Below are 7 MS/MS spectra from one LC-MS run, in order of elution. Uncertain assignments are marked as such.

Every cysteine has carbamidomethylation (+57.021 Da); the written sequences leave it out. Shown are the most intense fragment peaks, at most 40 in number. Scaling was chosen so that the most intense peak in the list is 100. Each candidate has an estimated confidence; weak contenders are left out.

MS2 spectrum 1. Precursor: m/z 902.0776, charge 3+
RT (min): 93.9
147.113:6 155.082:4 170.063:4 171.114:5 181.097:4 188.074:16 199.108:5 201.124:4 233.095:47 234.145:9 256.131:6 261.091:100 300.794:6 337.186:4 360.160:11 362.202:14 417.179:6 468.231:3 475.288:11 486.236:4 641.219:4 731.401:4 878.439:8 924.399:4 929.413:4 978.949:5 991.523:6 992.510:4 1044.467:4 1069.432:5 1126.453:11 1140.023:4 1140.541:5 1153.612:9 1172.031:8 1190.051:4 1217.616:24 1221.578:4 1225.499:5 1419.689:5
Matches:
1. MEVGPTMVGDEHSDPELM(+15.99)QQLGASK via the M+2 peak: 0.99
Modifications: oxidation on M18; Species: Rattus norvegicus; Order not shown by the fragments: M1-E2, P5-T6, G9-H12, S13-D14, P15-E16, G22-A23
Peak identities: y1+ 147.113; internal-GP 155.082; internal-LG 171.114; internal-PT-H2O 181.097; internal-PT 199.108; a2+ 233.095; y2+ 234.145; internal-GPT 256.131; b2+ 261.091; b3+ 360.160; y4+ 362.202; b4+ 417.179; y5+ 475.288; internal-PTMVG 486.236; y7+ 731.401; y8+ 878.439; y17++ 929.413; y18++ 978.949; y9+ 991.523; y19++ 1044.467; y11-CH4SO+ 1153.612; y22++ 1172.031; y11+ 1217.616; y23++ 1221.578; y13+ 1419.689

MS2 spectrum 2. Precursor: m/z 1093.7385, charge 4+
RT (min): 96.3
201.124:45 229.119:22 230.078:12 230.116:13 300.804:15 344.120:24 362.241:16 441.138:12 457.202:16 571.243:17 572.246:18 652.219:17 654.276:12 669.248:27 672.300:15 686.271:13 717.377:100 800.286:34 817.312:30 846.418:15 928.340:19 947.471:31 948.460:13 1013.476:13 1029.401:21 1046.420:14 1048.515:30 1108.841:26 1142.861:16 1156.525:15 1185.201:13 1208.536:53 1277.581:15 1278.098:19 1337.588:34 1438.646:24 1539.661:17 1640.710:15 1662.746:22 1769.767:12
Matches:
1. DLGGNDNMGATPDTQETVLEGKDEIETTTECTTEPEESKK via the M+2 peak: 0.90
Modifications: only the fixed ones; Species: Rattus norvegicus; Order not shown by the fragments: D1-L2, G3-N5, D6-N7, G9-T11, P12-V18, L19-E20, G21-I25, P35-E37, S38-K40
Peak identities: a2+ 201.124; b2+ 229.119; internal-ND 230.078; internal-NDN 344.120; y3+ 362.241; b5+ 457.202; b7-NH3+ 669.248; b7+ 686.271; y6+ 717.377; b8-NH3+ 800.286; b8+ 817.312; y7+ 846.418; b10-NH3+ 928.340; y8+ 947.471; b11-NH3+ 1029.401; b11+ 1046.420; y9+ 1048.515; y29+++ 1108.841; y20++ 1156.525; y32+++ 1185.201; y10+ 1208.536; y22++ 1277.581; y11+ 1337.588; y12+ 1438.646; y13+ 1539.661; y14+ 1640.710; y29++ 1662.746; y15+ 1769.767

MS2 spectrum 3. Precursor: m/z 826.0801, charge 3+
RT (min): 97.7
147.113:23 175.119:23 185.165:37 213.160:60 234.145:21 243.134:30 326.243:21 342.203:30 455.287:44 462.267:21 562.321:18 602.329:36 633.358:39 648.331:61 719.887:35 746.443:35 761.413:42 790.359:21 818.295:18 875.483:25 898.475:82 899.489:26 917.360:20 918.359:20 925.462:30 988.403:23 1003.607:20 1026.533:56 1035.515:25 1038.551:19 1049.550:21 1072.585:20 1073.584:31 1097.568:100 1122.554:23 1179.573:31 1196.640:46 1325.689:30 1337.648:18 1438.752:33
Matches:
1. IKED(-18.01)GTGIELTGTGSCEIANTLSK: 0.45
2. IKEDGT(-18.01)GIELTGTGSCEIANTLSK: 0.25
3. IKE(-18.01)DGTGIELTGTGSCEIANTLSK: 0.10
4. IKEDGTGIE(-18.01)LTGTGSCEIANTLSK: 0.10
Peak identities (first sequence): y1+ 147.113; y2+ 234.145; y5+ 562.321; y6+ 633.358; y7+ 746.443; y8+ 875.483; b9+ 925.462; y9+ 1035.515; b10+ 1038.551; y10+ 1122.554; y11+ 1179.573; y13+ 1337.648

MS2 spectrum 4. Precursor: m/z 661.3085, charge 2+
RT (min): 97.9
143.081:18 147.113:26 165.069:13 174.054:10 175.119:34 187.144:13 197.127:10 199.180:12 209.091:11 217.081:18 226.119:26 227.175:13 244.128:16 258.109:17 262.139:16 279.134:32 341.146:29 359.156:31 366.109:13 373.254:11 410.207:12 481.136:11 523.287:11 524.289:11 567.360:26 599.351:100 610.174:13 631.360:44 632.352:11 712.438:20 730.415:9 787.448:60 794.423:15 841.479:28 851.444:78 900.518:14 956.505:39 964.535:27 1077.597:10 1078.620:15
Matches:
1. M(+15.99)W(+31.99)DELPEVVR: 0.90
Modifications: oxidation on M1 and dioxidation on W2; Mass error: +0.3 ppm; Species: Rattus norvegicus; Order not shown by the fragments: M1-W2, P6-E7
Peak identities: y1+ 175.119; b2+ 366.109; y3+ 373.254; b3+ 481.136; y5+ 599.351; b4+ 610.174; y6+ 712.438; y7+ 841.479; y8+ 956.505

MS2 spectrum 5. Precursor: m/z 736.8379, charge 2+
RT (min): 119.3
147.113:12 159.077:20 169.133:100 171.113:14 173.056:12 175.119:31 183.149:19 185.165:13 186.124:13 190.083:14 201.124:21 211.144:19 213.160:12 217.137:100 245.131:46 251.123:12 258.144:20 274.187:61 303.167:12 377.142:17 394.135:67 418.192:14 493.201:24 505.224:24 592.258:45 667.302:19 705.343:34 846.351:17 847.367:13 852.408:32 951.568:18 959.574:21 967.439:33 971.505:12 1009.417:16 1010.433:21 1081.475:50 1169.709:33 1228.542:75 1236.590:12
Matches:
1. LMFNDFLSSSSD(-18.01)K: 0.55
2. LMFNDFLSSSS(-18.01)DK: 0.15
3. LMFNDFLSSS(-18.01)SDK: 0.15
Species: Rattus norvegicus
Peak identities (first sequence): y1+ 147.113; internal-LS 201.124; a2+ 217.137; b2+ 245.131; internal-FND 377.142; y4+ 418.192; y5+ 505.224; y6+ 592.258; y7+ 705.343; y8+ 852.408; y9+ 967.439; y10+ 1081.475; y11+ 1228.542

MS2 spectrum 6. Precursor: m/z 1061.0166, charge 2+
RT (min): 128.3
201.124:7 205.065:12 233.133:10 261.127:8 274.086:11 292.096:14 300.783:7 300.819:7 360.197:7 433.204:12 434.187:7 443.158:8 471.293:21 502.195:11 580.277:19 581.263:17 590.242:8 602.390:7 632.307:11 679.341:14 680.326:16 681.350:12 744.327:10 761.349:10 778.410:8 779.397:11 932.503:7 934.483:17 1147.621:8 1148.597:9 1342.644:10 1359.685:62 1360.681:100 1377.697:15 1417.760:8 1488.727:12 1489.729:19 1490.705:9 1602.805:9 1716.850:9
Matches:
1. GM(+15.99)SLNLEPDN(+0.98)VGVVVFGNDK: 0.75
2. GM(+15.99)SLNLEPDNVGVVVFGN(+0.98)DK: 0.10
Peak identities (first sequence): internal-SL 201.124; b2+ 205.065; b3-H2O+ 274.086; b3+ 292.096; y4+ 433.204; b5-NH3+ 502.195; y5+ 580.277; b6+ 632.307; y6+ 679.341; b7-NH3+ 744.327; b7+ 761.349; y7+ 778.410; y11+ 1148.597; y13+ 1360.681; y14+ 1489.729; y15+ 1602.805; y16+ 1716.850

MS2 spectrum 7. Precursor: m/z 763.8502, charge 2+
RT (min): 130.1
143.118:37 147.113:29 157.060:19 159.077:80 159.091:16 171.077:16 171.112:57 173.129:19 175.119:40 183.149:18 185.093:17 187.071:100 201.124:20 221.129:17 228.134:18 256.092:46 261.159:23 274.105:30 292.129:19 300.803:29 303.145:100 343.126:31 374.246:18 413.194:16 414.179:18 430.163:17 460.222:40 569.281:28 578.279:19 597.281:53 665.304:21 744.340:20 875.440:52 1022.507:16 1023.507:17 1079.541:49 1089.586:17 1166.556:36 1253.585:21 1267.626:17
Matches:
1. DASSSGFLPSFQHF: 0.99
Modifications: none; Mass error: +1.4 ppm; Species: Rattus norvegicus; Order not shown by the fragments: D1-A2, L8-P9, F11-Q12, H13-F14
Peak identities: a2+ 159.077; internal-PS 185.093; b2+ 187.071; b3-H2O+ 256.092; internal-FL 261.159; b3+ 274.105; internal-SGF 292.129; y2+ 303.145; b4-H2O+ 343.126; y3-H2O+ 413.194; y3-NH3+ 414.179; b5-H2O+ 430.163; internal-PSFQ 460.222; y4+ 578.279; internal-PSFQH 597.281; y5+ 665.304; y6-H2O+ 744.340; y7+ 875.440; y8+ 1022.507; y8+ isotope 1023.507; y9+ 1079.541; y10+ 1166.556; y11+ 1253.585

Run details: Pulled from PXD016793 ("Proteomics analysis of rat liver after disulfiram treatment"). This sample is of Rattus norvegicus origin. Sample conditions: strain: Sprague-Dawley; material: liver; treatment: none (standard diet alone); dose: 0 mg/kg body weight; medium: standard diet; time: 12 weeks. Proteolysis was carried out with trypsin. Instrument: Q Exactive; fragmentation: HCD.